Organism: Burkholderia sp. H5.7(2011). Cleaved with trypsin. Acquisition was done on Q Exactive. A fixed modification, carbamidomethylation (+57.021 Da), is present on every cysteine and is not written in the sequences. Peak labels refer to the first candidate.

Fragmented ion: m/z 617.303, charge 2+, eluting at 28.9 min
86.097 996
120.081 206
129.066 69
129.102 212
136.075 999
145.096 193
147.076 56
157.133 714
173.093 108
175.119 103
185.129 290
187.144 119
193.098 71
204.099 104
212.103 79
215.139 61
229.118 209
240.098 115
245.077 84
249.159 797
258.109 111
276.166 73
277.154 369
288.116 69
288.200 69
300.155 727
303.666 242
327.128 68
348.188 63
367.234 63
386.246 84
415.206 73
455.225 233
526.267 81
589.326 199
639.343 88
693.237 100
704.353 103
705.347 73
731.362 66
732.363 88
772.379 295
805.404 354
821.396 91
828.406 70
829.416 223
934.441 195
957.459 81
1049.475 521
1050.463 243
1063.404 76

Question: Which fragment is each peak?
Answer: y1 = 175.119, y2 = 288.200, y5 = 589.326, y6 = 704.353, y7 = 805.404, y8 = 934.441, y9 = 1049.475, b2 = 185.129, b3 = 300.155, a2 = 157.133, internal DTA = 288.116, imm. L/I = 86.097

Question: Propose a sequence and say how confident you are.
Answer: ALDETDTAEIR
Reliability: almost certain
Other candidates: none

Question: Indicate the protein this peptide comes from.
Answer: Cation diffusion facilitator family transporter (WJ96_03370, A0AAW3MIF9, Burkholderia ubonensis), residues 218 to 228; number of other genes with the same peptide: 10.

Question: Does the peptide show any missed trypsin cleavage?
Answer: The peptide contains none.

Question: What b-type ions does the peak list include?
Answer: b2 and b3.